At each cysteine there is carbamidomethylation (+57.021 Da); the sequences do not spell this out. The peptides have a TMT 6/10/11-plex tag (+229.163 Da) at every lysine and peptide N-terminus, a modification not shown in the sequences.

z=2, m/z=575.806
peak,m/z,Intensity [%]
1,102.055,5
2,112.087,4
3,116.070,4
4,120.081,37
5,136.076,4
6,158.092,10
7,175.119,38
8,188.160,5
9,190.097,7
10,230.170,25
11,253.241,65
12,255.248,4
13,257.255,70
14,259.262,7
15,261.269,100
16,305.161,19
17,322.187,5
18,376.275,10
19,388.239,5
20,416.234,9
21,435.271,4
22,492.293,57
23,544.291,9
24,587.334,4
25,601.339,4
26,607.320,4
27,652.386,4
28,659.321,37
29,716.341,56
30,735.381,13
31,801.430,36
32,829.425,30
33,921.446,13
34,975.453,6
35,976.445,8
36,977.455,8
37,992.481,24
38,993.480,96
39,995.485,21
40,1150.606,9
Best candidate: GEQN(deam)GLFR (confident)
PTMs: deamidation on N4; Calculated monoisotopic mass: 1149.5981 Da; Matched intensity: 47%; Bonds covered: 6 of 7; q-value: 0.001; Precursor neutral mass: 1149.597 Da; Residues whose order the peaks leave open: G1-E2
Fragment ions:
y1 175.12
y2 322.19
y3 435.27
y4 492.29
y5 607.32
y6 735.38
b2 416.23
b3 544.29
b4 659.32
b5 716.34
b6 829.43
y1-17 158.09
y2-17 305.16
a2 388.24
a6 801.43
p 1150.61
imm. E 102.06
imm. R-17 112.09
imm. F 120.08
cleaved tag 230.17

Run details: The sample was sourced from Mytilus galloprovincialis. Experimental condition: run type: fraction series; material: gills; mixed conditions: control, solvent control (acetone) and TDCPP 10 µg/L at 7 and 28 days; extract: high pH reversed-phase peptide fraction; fraction: fraction 2. The digesting enzyme was trypsin. The instrument was LTQ Orbitrap Elite.